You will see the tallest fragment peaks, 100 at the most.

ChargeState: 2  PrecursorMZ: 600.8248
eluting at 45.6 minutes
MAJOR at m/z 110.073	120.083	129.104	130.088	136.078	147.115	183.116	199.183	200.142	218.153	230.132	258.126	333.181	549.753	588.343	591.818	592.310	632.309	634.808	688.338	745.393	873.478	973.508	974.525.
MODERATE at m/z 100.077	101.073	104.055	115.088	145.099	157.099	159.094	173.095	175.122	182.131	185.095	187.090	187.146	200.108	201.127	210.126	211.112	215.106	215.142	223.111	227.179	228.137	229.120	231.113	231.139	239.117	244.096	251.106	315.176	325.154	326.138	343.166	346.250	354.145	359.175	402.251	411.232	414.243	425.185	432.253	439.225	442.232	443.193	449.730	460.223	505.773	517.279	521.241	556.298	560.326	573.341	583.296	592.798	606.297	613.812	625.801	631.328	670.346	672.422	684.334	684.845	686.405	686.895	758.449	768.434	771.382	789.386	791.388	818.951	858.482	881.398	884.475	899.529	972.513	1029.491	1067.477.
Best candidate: QVDLIN(deam)DNIR [near certain, 99%]
Calculated mass: 1199.6146 Da | Error: +17.0 ppm | Bond coverage: 7 of 9 | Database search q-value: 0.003 | Precursor neutral mass: 1199.635 Da | Order not shown by the fragments: Q1-V2, N8-I9
Annotation: y8 = 973.508, a2 = 200.142, y5 = 632.309, y6 = 745.393, precursor-H2O 2+ = 591.818, precursor-NH3 2+ = 592.310, y1 = 175.122, y4 = 517.279, b3-H2O = 325.154, b3 = 343.166, b2 = 228.137, y3 = 402.251, y7 = 858.482, b3-NH3 = 326.138, b4-NH3 = 439.225, b2-H2O = 210.126, a1 = 101.073, b2-NH3 = 211.112

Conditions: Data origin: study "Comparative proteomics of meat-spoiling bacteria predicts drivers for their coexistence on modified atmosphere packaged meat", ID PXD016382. Protein cleavage by trypsin. Fragmentation by HCD; spectra measured on Q Exactive HF-X.